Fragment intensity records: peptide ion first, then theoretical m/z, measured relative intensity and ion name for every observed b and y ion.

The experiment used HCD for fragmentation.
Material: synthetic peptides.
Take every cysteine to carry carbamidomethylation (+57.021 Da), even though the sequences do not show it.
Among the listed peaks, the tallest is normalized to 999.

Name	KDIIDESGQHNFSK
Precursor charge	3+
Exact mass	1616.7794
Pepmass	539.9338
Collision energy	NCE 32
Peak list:
147.113|591[y1] 234.145|487[y2] 244.129|433[b2] 316.661|365[y5^2] 357.213|353[b3] 357.687|40[b6^2] 380.690|41[y6^2] 381.213|223[y3]
409.201|177[y7^2] 452.717|676[y8^2] 470.297|168[b4] 495.256|556[y4] 517.239|412[y9^2] 562.273|144[b10^2] 574.752|593[y10^2] 585.324|392[b5]
619.294|397[b11^2] 631.294|999[y11^2] 632.315|826[y5] 687.836|515[y12^2] 692.828|181[b12^2] 714.367|266[b6] 736.344|292[b13^2] 745.350|975[y13^2]
760.374|151[y6] 801.399|108[b7] 817.395|354[y7] 858.420|91[b8] 904.427|391[y8] 986.479|117[b9] 1033.470|142[y9] 1148.497|481[y10]
1261.581|142[y11]
$$$$

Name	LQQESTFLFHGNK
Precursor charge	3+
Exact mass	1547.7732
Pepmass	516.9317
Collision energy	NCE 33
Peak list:
147.113|216[y1] 228.122|105[y4^2] 242.150|971[b2] 261.156|215[y2] 301.656|101[y5^2] 318.177|754[y3] 358.198|120[y6^2] 370.208|115[b3]
431.732|218[y7^2] 455.236|884[y4] 482.256|170[y8^2] 499.251|110[b4] 525.772|312[y9^2] 586.283|42[b5] 590.293|147[y10^2] 602.305|999[y5]
654.323|104[y11^2] 701.841|39[b12^2] 715.389|641[y6] 718.352|27[y12^2] 834.399|24[b7] 862.457|431[y7] 947.483|16[b8] 963.505|195[y8]
1050.537|346[y9] 1179.579|88[y10]
$$$$

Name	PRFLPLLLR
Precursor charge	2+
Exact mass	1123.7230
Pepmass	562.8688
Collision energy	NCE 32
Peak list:
175.119|999[y1] 254.161|387[b2] 306.187|114[b5^2] 362.729|128[b6^2] 611.424|563[y5] 724.450|348[b6] 837.535|608[b7] 871.576|781[y7]
950.619|427[b8]
$$$$

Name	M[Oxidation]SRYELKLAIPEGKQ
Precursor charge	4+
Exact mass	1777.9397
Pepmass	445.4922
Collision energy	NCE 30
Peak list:
147.076|173[y1] 275.171|54[y2] 279.648|999[y5^2] 332.193|247[y3] 370.199|12[b9^3] 391.176|15[b3] 461.235|217[y4] 462.734|69[b7^2]
502.266|11[b13^3] 519.276|172[b8^2] 554.795|557[b9^2] 558.288|595[y5] 611.337|88[b10^2] 683.282|104[b5] 796.366|217[b6] 924.461|73[b7]
1037.545|17[b8] 1108.582|17[b9]
$$$$

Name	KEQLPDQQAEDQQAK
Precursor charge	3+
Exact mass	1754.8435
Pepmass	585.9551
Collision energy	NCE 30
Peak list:
147.113|240[y1] 218.150|88[y2] 386.203|171[b3] 395.190|69[y7^2] 420.217|223[b7^2] 484.246|245[b8^2] 499.287|824[b4] 519.764|149[b9^2]
580.763|122[y10^2] 589.294|471[y5] 629.289|322[y11^2] 685.831|123[y12^2] 711.367|356[b6] 718.337|952[y6] 789.374|999[y7] 805.376|163[b14^2]
839.426|167[b7] 917.432|288[y8] 967.484|115[b8]
$$$$

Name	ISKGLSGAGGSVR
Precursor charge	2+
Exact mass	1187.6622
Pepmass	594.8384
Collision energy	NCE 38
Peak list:
175.119|113[y1] 201.123|42[b2] 274.187|12[y2] 329.218|25[b3] 361.219|7[y3] 386.240|112[b4] 418.241|17[y4] 475.262|107[y5]
494.780|263[y11^2] 499.324|20[b5] 538.296|112[y12^2] 546.299|59[y6] 603.321|312[y7] 690.353|707[y8] 803.437|233[y9] 860.458|999[y10]
988.553|95[y11] 1075.585|64[y12]
$$$$

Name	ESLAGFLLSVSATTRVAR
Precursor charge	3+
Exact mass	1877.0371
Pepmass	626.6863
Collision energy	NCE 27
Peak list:
175.119|15[y1] 217.082|41[b2] 330.166|43[b3] 387.733|12[y7^2] 401.203|22[b4] 431.249|27[y8^2] 480.783|30[y9^2] 524.299|210[y10^2]
580.841|288[y11^2] 605.293|7[b6] 637.383|430[y12^2] 710.917|228[y13^2] 718.377|7[b7] 739.428|999[y14^2] 774.946|552[y15^2] 831.489|154[y16^2]
875.005|36[y17^2]
$$$$

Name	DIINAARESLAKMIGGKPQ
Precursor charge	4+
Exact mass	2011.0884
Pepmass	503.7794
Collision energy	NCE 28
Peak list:
147.076|18[y1] 229.118|110[b2] 244.129|55[y2] 342.202|10[b3] 365.699|10[y7^2] 429.246|10[y4] 429.747|14[y8^2] 472.266|11[y13^3]
486.267|100[y5] 495.945|25[y14^3] 519.624|47[y15^3] 521.807|7[y10^2] 557.638|309[y16^3] 565.324|7[y11^2] 590.329|14[b17^3] 595.333|999[y17^3]
599.351|80[y6] 633.028|7[y18^3] 730.392|61[y7] 778.932|9[y15^2] 835.954|10[y16^2] 858.487|8[y8]
$$$$